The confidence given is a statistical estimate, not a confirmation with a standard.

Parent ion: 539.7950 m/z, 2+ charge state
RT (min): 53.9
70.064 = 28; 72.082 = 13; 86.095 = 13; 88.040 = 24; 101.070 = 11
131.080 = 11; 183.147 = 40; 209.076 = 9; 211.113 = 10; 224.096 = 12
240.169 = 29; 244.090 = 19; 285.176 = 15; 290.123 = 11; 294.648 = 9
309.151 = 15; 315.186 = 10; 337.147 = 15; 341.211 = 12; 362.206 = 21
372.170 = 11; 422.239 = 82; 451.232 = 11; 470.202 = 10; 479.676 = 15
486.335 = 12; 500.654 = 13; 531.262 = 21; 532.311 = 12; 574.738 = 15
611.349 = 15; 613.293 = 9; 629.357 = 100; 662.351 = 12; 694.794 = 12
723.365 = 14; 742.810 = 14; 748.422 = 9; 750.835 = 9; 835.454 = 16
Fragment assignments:
- y3, 362.206
- y5, 532.311
- y6, 629.357
- y6^2, 315.186
- b4, 337.147
- y6-H2O, 611.349
- immonium P, 70.064
- immonium L/I, 86.095
- immonium Q, 101.070
What it could be: {"[Gln->pyro-Glu]-QAGPIPGINTK": "90%"}
PTMs: cyclisation to pyroglutamate on the N-terminus
Molecular formula: C48H79N13O15
Explained intensity: 30%
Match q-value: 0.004
Observed mass: 1077.575 Da

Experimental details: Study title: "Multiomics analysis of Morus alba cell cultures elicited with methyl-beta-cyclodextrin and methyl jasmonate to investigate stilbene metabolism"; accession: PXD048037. Source organism: Morus alba. Enzyme used for proteolysis: trypsin. Spectra from 6550 iFunnel Q-TOF LC/MS, fragmentation method CID.